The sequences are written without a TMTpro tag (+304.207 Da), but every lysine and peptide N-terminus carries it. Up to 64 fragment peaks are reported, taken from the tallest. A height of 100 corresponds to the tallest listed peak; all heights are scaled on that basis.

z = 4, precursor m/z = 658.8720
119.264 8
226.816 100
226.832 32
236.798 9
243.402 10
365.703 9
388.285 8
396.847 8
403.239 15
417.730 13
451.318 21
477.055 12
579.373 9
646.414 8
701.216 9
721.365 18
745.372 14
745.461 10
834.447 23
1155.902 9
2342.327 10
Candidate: EGTELLADQVVGPLTPEQK - 90%
Modified residues: only the fixed ones; Chemical formula: C104[13C]14H196N24[15N]4O38; Error: -1.0 ppm; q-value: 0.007; Observed mass: 2631.459 Da; Order taken from the database: E1-E4, L6-T15, P16-E17
Assignments:
119.264 8 ?
226.816 100 ?
226.832 32 ?
236.798 9 ?
243.402 10 ?
365.703 9 ?
388.285 8 ?
396.847 8 ?
403.239 15 y4^2+
417.730 13 ?
451.318 21 y1
477.055 12 ?
579.373 9 y2
646.414 8 ?
701.216 9 ?
721.365 18 b4
745.372 14 ?
745.461 10 ?
834.447 23 b5
1155.902 9 ?
2342.327 10 ?

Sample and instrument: Cleaved with trypsin. MS instrument: Orbitrap Fusion Lumos.